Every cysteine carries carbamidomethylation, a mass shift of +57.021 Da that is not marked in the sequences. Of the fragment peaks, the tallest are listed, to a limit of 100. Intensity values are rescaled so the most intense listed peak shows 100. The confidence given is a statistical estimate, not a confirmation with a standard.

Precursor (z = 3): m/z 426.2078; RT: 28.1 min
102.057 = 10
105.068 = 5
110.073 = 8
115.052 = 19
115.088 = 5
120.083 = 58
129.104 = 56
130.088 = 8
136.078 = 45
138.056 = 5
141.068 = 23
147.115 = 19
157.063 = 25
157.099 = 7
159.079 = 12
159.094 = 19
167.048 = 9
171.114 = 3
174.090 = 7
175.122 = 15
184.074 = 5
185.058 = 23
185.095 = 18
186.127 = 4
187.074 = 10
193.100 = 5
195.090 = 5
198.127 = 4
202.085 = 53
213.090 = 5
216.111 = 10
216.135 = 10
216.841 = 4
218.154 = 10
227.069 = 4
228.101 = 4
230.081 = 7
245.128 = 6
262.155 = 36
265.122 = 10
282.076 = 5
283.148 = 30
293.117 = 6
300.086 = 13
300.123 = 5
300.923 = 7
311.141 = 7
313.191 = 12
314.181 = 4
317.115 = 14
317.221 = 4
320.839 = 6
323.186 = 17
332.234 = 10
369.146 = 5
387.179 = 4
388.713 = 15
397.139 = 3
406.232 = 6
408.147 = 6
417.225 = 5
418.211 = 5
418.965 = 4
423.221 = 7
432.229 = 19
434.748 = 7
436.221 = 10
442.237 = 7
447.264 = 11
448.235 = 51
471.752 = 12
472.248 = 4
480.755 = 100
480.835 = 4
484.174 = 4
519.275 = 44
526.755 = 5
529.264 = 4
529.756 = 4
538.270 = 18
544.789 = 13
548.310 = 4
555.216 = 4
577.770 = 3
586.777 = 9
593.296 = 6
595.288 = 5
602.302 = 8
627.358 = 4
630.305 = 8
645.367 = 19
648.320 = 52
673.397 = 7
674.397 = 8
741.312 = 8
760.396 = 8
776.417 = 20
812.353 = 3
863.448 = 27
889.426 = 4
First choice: SNDPSKEAWSR (confidence 0.99)
Mods: none | Calculated monoisotopic mass: 1275.5844 Da | Mass error: +13.4 ppm | Explained intensity: 52% | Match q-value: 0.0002 | Observed mass: 1275.602 Da
Peak annotations: 102.06 [imm(E)]; 157.10 [PS-CO internal]; 159.09 [imm(W)]; 174.09 [a2]; 175.12 [y1]; 184.07 [b2-H2O]; 185.06 [b2-NH3]; 185.10 [PS internal]; 202.09 [b2]; 213.09 [DP internal]; 216.11 [y3-NH3++]; 230.08 [ND internal]; 245.13 [y2-NH3]; 262.16 [y2]; 300.09 [b3-NH3]; 300.12 [DPS internal]; 313.19 [PSK internal]; 317.12 [b3]; 320.84 [y8+++]; 388.71 [y6++]; 397.14 [b4-NH3]; 423.22 [y7-H2O++]; 432.23 [y7++]; 442.24 [PSKE internal]; 448.24 [y3]; 471.75 [y8-H2O++]; 480.76 [y8++]; 484.17 [b5-NH3]; 519.28 [y4]; 529.26 [y9-H2O++]; 529.76 [y9-NH3++]; 538.27 [y9++]; 586.78 [y10-NH3++]; 595.29 [y10++]; 630.31 [y5-H2O]; 648.32 [y5]; 741.31 [b7-NH3]; 776.42 [y6]; 812.35 [b8-NH3]; 863.45 [y7]

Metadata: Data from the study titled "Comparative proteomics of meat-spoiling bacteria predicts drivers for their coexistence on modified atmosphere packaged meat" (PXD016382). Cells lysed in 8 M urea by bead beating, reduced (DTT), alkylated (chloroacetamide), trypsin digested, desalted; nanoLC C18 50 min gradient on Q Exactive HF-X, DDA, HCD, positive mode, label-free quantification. Recorded for this sample: material: bacterial cells; medium: meat simulation medium; time: exponential growth phase. The digest was prepared with trypsin. Run on Q Exactive HF-X, fragmented with HCD.